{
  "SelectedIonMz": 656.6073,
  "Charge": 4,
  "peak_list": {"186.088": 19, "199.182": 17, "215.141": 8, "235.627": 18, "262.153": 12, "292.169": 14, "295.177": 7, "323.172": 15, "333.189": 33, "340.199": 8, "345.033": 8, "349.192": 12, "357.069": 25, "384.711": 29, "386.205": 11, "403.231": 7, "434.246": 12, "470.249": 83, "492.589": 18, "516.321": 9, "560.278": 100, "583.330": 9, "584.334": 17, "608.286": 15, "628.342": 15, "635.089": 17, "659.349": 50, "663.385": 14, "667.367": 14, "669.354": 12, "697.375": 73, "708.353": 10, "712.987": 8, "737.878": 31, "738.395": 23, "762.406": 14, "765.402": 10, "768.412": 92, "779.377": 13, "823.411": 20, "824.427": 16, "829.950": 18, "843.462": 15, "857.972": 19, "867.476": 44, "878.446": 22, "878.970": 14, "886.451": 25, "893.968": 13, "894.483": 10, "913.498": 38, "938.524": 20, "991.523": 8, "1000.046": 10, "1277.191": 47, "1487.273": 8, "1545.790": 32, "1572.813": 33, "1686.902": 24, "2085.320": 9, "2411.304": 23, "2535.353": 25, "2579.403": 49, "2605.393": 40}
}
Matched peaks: 262.153 y2 +SR, 333.189 y3 +A, 470.249 y4 +H, 235.627 y4 2+, 583.330 y5 +I, 292.169 y5 2+, 697.375 y6 +N, 349.192 y6 2+, 768.412 y7 +A, 384.711 y7 2+, 867.476 y8 +V, 434.246 y8 2+, 938.524 y9 +A, 669.354 y13 2+, 737.878 y14 2+ +H, 1545.790 y15 +A, 829.950 y16 2+ +L, 893.968 y17 2+ +Q, 1000.046 y19 2+ +LV, 340.199 b3 +APK(carb), 1572.813 b15, 843.462 b16 2+ +L, 878.970 b17 2+ +A, 991.523 y19-NH3 2+, 2535.353 y24-NH3, 323.172 b3-NH3, 186.088 int(AN)
Leading candidate: APK(carb)GVELVQLAHGNDLAVANIHASR, probability 65%; or (carb)-APKGVELVQLAHGNDLAVANIHASR, probability 25%
Too few site-determining ions to place the modification firmly.
From protein: Large ribosomal subunit protein bL25 (rplY, Q9HVC4)
Residues: 167-191
Organism: Pseudomonas aeruginosa
Neutral mass: 2622.400 Da

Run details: The biological source of the sample is Pseudomonas aeruginosa BWHPSA046. Sample conditions: strain: PAO1; material: total cell lysate; extract: streptavidin enrichment of desthiobiotin-clicked proteins. Protein cleavage by trypsin. Instrument of acquisition: Q Exactive Plus. Processing: isotope clusters collapsed and converted to charge 1; other peaks left as measured.